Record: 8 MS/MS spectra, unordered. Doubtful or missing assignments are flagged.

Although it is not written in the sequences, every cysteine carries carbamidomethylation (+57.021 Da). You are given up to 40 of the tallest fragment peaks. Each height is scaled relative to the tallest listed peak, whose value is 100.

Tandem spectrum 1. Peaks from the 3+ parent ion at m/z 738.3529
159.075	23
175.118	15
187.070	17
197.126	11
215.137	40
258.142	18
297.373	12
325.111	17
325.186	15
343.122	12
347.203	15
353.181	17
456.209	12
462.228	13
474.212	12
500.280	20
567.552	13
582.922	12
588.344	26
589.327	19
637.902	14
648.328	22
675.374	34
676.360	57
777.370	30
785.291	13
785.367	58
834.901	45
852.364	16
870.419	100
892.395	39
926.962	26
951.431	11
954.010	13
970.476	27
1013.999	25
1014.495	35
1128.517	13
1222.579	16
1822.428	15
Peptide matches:
  DASSIAVGEVISAVDESVDATR plus a sodium ion in place of a proton (+21.982 Da), site not determined | fairly confident
Fragment ions:
| m/z | ion |
|---|---|
| 870.419 | y(17)^2+ |
| 785.367 | y(15)^2+ |
| 834.901 | y(16)^2+ |
| 892.395 | y(8) |
| 1014.495 | y(20)^2+ isotope |
| 777.370 | y(7) |
| 970.476 | y(19)^2+ |
| 926.962 | y(18)^2+ |
| 1013.999 | y(20)^2+ |
| 159.075 | a(2) |
| 648.328 | y(6) |
| 258.142 | internal-SAV |
| 187.070 | b(2) |
| 1222.579 | b(13) |
| 852.364 | b(9) |
| 175.118 | y(1) |
| 347.203 | y(3) |
| 462.228 | y(4) |
| 343.122 | b(4)-H2O |
| 474.212 | b(5) |
| 456.209 | b(5)-H2O |
| 951.431 | b(10) |

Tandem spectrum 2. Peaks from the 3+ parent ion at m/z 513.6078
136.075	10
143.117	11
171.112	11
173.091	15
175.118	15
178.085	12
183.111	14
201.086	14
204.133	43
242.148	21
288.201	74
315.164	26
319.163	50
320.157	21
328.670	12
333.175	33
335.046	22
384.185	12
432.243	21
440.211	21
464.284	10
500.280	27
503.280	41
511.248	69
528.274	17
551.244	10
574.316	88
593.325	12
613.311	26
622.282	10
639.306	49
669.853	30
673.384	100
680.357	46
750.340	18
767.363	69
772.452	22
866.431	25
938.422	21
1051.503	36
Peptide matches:
  GLT(-h2o)DAAQQVVAAVEGK | tentative
  GLTD(-h2o)AAQQVVAAVEGK | tentative
Fragment ions (best match):
| m/z | ion |
|---|---|
| 673.384 | y(7) |
| 574.316 | y(6) |
| 511.248 | b(6) |
| 767.363 | b(8) |
| 639.306 | b(7) |
| 204.133 | y(2) |
| 503.280 | y(5) |
| 333.175 | y(3) |
| 315.164 | y(3)-H2O |
| 866.431 | b(9) |
| 772.452 | y(8) |
| 432.243 | y(4) |
| 440.211 | b(5) |
| 242.148 | internal-VAA |
| 750.340 | b(8)-NH3 |
| 143.117 | a(2) |
| 171.112 | b(2) |
| 622.282 | b(7)-NH3 |

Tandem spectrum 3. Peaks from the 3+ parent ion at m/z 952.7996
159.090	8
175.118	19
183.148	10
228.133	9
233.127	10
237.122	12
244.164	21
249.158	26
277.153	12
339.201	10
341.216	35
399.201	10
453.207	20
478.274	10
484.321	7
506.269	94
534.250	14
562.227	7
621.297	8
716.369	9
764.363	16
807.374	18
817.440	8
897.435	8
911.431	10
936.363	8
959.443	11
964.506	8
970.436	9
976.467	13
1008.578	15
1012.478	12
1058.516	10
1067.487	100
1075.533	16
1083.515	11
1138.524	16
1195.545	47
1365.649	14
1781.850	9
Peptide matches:
  VQNTN(deam)GVYVVPAFTGLGAPYWDPYAR | leaning
  VQN(deam)TNGVYVVPAFTGLGAPYWDPYAR | doubtful
Fragment ions (best match):
| m/z | ion |
|---|---|
| 1067.487 | y(8) |
| 506.269 | y(4) |
| 1195.545 | y(10) |
| 175.118 | y(1) |
| 807.374 | y(6) |
| 1138.524 | y(9) |
| 1075.533 | b(10) |
| 534.250 | y(8)^2+ |
| 1365.649 | y(12) |
| 976.467 | b(9) |
| 959.443 | b(9)-NH3 |
| 1058.516 | b(10)-NH3 |
| 339.201 | internal-LGAP |
| 970.436 | y(7) |
| 228.133 | b(2) |
| 1781.850 | y(16) |
| 621.297 | y(5) |
| 159.090 | W immonium |
| 562.227 | internal-PYWD |

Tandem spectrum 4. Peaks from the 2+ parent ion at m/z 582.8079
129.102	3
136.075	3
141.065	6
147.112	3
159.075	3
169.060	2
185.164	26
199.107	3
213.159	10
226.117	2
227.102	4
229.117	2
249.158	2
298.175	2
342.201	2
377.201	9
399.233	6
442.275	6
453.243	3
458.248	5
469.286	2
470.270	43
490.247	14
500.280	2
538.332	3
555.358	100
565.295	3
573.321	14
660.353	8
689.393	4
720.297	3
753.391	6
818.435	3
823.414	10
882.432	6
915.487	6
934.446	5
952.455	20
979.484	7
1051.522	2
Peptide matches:
  LVEYSPVTEK | confident
Modified residues: none; Monoisotopic mass: 1163.6074 Da; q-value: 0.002; Order not shown by the fragments: P6-V7, T8-E9
Fragment ions:
| m/z | ion |
|---|---|
| 185.164 | a(2) |
| 952.455 | y(8) |
| 573.321 | y(5) |
| 213.159 | b(2) |
| 823.414 | y(7) |
| 377.201 | y(3) |
| 660.353 | y(6) |
| 934.446 | y(8)-H2O |
| 129.102 | y(1)-H2O |
| 147.112 | y(1) |
| 136.075 | Y immonium |
| 298.175 | internal-PVT |
| 1051.522 | y(9) |
| 342.201 | b(3) |

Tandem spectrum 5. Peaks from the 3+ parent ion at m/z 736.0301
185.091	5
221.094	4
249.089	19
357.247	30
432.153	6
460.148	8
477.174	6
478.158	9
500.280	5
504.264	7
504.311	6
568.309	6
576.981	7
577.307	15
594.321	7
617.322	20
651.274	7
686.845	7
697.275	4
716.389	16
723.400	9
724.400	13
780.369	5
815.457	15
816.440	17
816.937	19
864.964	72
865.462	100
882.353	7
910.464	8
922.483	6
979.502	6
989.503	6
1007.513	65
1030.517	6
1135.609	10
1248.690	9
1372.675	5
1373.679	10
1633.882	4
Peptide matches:
  M(ox)TNN(deam)PPSAQIKPGEYGFPLK | tentative
  M(ox)TNNPPSAQ(deam)IKPGEYGFPLK | doubtful
  M(ox)TN(deam)NPPSAQIKPGEYGFPLK | doubtful
Fragment ions (best match):
| m/z | ion |
|---|---|
| 865.462 | y(16)^2+ isotope |
| 864.964 | y(16)^2+ |
| 1007.513 | y(9) |
| 357.247 | y(3) |
| 816.937 | y(15)^2+ isotope |
| 249.089 | b(2) |
| 816.440 | y(15)^2+ |
| 724.400 | y(6) |
| 1135.609 | y(10) |
| 478.158 | b(4) |
| 1248.690 | y(11) |
| 910.464 | y(8) |
| 460.148 | b(4)-H2O |
| 504.264 | y(9)^2+ |
| 651.274 | internal-PGEYGF |
| 594.321 | internal-PPSAQI |
| 922.483 | y(17)^2+ |
| 504.311 | y(4) |
| 989.503 | y(9)-H2O |
| 979.502 | y(18)^2+ |
| 568.309 | y(10)^2+ |
| 185.091 | b(2)-CH4SO |
| 221.094 | a(2) |

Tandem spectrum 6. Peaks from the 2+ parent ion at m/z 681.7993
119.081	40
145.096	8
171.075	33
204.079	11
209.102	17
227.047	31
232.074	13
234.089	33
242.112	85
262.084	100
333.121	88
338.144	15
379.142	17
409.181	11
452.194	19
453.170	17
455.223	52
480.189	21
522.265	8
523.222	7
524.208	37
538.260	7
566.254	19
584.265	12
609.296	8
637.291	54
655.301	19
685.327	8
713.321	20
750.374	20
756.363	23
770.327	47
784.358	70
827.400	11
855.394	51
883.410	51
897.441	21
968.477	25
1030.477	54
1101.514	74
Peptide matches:
  TCAFIDAEHALD | confident
Modified residues: only the fixed ones; Monoisotopic mass: 1361.5922 Da; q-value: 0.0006; Order not shown by the fragments: T1-C2, A10-D12
Fragment ions:
| m/z | ion |
|---|---|
| 262.084 | b(2) |
| 333.121 | b(3) |
| 1101.514 | y(10) |
| 637.291 | y(6)-H2O |
| 1030.477 | y(9) |
| 455.223 | y(4) |
| 883.410 | y(8) |
| 770.327 | y(7) |
| 234.089 | a(2) |
| 480.189 | b(4) |
| 452.194 | a(4) |
| 655.301 | y(6) |
| 566.254 | y(5)-H2O |
| 379.142 | internal-CAF |
| 209.102 | internal-HA |
| 453.170 | internal-DAEH |
| 338.144 | internal-AEH |
| 232.074 | internal-CA |
| 584.265 | y(5) |
| 409.181 | internal-AEHA |
| 204.079 | internal-CA-CO |
| 523.222 | b(9)^2+ |

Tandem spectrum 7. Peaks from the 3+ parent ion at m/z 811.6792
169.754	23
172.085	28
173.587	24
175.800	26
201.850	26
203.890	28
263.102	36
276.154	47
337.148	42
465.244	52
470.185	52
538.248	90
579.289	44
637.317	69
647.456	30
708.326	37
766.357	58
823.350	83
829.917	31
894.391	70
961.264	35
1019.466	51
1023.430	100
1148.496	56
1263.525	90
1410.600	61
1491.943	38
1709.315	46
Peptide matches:
  VHDLNEDAEFDEN(-nh3)GVEVFDEK | leaning
Fragment ions:
| m/z | ion |
|---|---|
| 1023.430 | b(9) |
| 538.248 | y(4) |
| 1263.525 | y(11) |
| 823.350 | b(7) |
| 894.391 | b(8) |
| 637.317 | y(5) |
| 1410.600 | y(12) |
| 766.357 | y(6) |
| 1148.496 | y(10) |
| 465.244 | b(4) |
| 1019.466 | y(9) |
| 276.154 | y(2) |
| 579.289 | b(5) |
| 708.326 | b(6) |
| 263.102 | internal-FD |

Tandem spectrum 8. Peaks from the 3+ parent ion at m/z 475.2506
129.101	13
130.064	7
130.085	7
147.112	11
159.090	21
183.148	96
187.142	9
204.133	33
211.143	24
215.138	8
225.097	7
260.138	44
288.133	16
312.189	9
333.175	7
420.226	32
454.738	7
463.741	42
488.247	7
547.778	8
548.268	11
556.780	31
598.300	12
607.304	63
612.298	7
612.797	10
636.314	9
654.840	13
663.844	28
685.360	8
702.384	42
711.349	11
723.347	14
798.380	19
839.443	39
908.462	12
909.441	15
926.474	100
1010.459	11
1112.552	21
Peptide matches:
  PLTWSHNRVEGK | confident
Modified residues: none; Monoisotopic mass: 1422.7368 Da; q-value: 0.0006; Order not shown by the fragments: N7-V9
Fragment ions:
| m/z | ion |
|---|---|
| 926.474 | y(8) |
| 183.148 | a(2) |
| 607.304 | y(10)^2+ |
| 260.138 | internal-TW-CO |
| 463.741 | y(8)^2+ |
| 702.384 | y(6) |
| 839.443 | y(7) |
| 204.133 | y(2) |
| 420.226 | y(7)^2+ |
| 556.780 | y(9)^2+ |
| 663.844 | y(11)^2+ |
| 211.143 | b(2) |
| 159.090 | W immonium |
| 1112.552 | y(9) |
| 288.133 | internal-TW |
| 909.441 | y(8)-NH3 |
| 129.101 | y(1)-H2O |
| 654.840 | y(11)-H2O^2+ |
| 598.300 | y(10)-H2O^2+ |
| 908.462 | y(8)-H2O |
| 147.112 | y(1) |
| 548.268 | y(9)-NH3^2+ |
| 187.142 | internal-LT-CO |
| 312.189 | b(3) |
| 215.138 | internal-LT |
| 547.778 | y(9)-H2O^2+ |
| 685.360 | y(6)-NH3 |
| 130.085 | y(1)-NH3 |
| 225.097 | internal-SH |
| 488.247 | internal-LTWS |
| 333.175 | y(3) |
| 454.738 | y(8)-H2O^2+ |

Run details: Protease used: trypsin. Acquisition details: instrument Orbitrap Fusion Lumos, fragmentation HCD.